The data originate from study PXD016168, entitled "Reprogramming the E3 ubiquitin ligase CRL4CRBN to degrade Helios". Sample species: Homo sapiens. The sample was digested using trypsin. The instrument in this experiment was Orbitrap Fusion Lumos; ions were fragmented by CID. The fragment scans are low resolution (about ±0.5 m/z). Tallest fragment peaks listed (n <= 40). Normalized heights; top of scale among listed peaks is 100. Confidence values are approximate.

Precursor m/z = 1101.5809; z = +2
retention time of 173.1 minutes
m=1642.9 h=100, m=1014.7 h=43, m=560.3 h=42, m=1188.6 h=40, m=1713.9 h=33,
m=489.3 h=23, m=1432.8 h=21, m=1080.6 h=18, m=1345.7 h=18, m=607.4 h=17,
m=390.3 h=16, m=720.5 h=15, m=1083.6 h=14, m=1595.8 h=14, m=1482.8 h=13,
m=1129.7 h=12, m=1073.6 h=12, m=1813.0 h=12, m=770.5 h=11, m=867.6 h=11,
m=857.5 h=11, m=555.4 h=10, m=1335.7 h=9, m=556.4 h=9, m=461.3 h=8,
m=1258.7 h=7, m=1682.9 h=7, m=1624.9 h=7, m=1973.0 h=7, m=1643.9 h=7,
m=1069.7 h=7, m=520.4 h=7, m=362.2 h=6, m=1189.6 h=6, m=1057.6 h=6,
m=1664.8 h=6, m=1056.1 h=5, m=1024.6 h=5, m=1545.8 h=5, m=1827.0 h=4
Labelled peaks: y13 = 1642.9; y7 = 1014.7; b3 = 560.3; b9 = 1188.6; y14 = 1713.9; b2 = 489.3; y11 = 1432.8; y10 = 1345.7; y4 = 607.4; b1 = 390.3; y5 = 720.5; b12 = 1595.8; b11 = 1482.8; y8 = 1129.7; b8 = 1073.6; y15 = 1813.0; b5 = 770.5; y6 = 867.6; b6 = 857.5; b10 = 1335.7; a2 = 461.3; y9 = 1258.7; b13 = 1682.9; y13-H2O = 1624.9; y13 iso1 = 1643.9; y3 = 520.4; a1 = 362.2; b9 iso1 = 1189.6; b13-H2O = 1664.8; y12 = 1545.8; b15 = 1827.0
Top candidate: [TMT6plex]-C[Carbamidomethyl]VAPLSSEDFFLSGSK[TMT6plex] (prob. 99%)
Chemical formula: C93[13C]8H158N20[15N]2O30S; Explained intensity: 87%; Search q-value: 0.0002; Protein match: WD repeat-containing protein 81 (WDR81, Q562E7); Species: Homo sapiens; Residues whose order the peaks leave open: G14-S15